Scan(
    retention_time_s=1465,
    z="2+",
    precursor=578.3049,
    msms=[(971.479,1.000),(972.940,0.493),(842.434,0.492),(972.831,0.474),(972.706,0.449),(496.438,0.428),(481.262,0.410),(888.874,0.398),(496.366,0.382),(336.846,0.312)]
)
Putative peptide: LAEYNGFITK
Match probability: 60%
Lower-ranked matches: something else [40%]
Observed mass: 1154.595 Da
Annotated peaks:
842.43  y7
971.48  y8

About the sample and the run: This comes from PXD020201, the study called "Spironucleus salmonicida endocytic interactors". organism=Spironucleus salmonicida. Native anti-HA co-immunoprecipitation from wild-type and HA-CHC transgenic S. salmonicida trophozoites without cross-linking; SDS-PAGE, Instant blue staining, in-gel trypsin digestion; label-free LC-MS/MS on Orbitrap Fusion Lumos; Scaffold spectral-count filtering. Sample details: extract: native anti-HA co-immunoprecipitation eluate. The proteins underwent trypsin digestion. Instrument used: Orbitrap Fusion Lumos.